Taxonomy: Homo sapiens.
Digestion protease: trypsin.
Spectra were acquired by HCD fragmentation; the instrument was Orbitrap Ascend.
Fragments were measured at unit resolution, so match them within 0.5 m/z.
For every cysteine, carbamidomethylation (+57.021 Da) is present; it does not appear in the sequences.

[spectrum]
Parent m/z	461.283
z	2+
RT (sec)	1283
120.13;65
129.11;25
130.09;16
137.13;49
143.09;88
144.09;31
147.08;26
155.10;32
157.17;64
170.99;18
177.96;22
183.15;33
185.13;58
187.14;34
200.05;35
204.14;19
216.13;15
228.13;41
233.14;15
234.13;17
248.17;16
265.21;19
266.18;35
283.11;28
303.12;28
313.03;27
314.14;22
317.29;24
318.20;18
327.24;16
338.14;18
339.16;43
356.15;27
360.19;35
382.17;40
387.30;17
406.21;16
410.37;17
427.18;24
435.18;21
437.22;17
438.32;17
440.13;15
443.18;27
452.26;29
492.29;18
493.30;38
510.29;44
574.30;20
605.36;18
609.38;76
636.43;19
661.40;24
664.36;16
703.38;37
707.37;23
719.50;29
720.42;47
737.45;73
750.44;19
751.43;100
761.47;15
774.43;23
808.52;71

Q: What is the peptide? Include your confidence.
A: LAQVQVQK(+8) - near certain

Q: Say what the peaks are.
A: 155.10 [y1]; 283.11 [y2]; 382.17 [y3]; 510.29 [y4]; 609.38 [y5]; 737.45 [y6]; 808.52 [y7]; 185.13 [b2]; 137.13 [y1-H2O]; 265.21 [y2-H2O]; 750.44 [b7-NH3]; 157.17 [a2]; 452.26 [precursor-H2O++]

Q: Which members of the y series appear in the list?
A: y1, y2, y3, y4, y5, y6 and y7.